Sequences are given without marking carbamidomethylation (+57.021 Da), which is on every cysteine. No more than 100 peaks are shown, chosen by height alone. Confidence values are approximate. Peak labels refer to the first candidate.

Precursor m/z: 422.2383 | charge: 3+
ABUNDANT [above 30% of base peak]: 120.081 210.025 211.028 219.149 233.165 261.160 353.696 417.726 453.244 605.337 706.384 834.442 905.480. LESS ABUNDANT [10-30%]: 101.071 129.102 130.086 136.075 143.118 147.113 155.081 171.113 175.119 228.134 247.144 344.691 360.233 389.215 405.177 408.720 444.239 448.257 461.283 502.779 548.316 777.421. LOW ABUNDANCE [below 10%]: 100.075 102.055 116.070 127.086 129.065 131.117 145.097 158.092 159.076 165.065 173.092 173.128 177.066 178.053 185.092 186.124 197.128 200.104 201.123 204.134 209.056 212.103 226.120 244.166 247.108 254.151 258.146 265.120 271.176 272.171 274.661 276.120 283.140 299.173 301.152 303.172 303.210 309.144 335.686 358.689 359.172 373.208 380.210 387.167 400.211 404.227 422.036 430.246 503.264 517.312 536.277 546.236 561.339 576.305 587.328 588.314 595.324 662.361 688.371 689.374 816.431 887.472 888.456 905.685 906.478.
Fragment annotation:
175.119  y1
303.210  y2
461.283  y4
548.316  y5
274.661  y5++
605.337  y6
303.172  y6++
706.384  y7
353.696  y7++
777.421  y8
389.215  y8++
834.442  y9
417.726  y9++
453.244  y10++
502.779  y11++
261.160  b2
905.480  b10
158.092  y1-NH3
587.328  y6-H2O
588.314  y6-NH3
688.371  y7-H2O
344.691  y7-H2O++
380.210  y8-H2O++
816.431  y9-H2O
408.720  y9-H2O++
888.456  y10-NH3
444.239  y10-H2O++
233.165  a2
101.071  AG-CO internal
129.065  AG internal
143.118  VA-CO internal
145.097  AT-CO internal
155.081  AT-H2O internal
159.076  TG internal
171.113  VA internal
173.092  AT internal
186.124  GK internal
200.104  AGA internal
219.149  FV-CO internal
228.134  VAG internal
247.144  FV internal
299.173  VAGA internal
301.152  AGAT internal
120.081  imm F
906.478  b10 isotope
Top hit: IFVAGATGSTGKR, very high, 99%
Modifications: none | Chemical formula: C55H93N17O17 | Monoisotopic mass: 1263.6935 Da | Matched intensity: 74% | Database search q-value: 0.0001 | Protein: NAD(P)-binding domain-containing protein (KIW84_041239, A0A9D4X7J3) | Residues: 59-71 | Protein's organism: Pisum sativum | Precursor neutral mass: 1263.693 Da

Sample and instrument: Origin (species): Lathyrus oleraceus. Sample conditions: material: chloroplast membrane fraction; extract: sucrose gradient membrane fraction, in-gel tryptic digest. Enzyme: trypsin. Note that the instrument was Orbitrap Eclipse.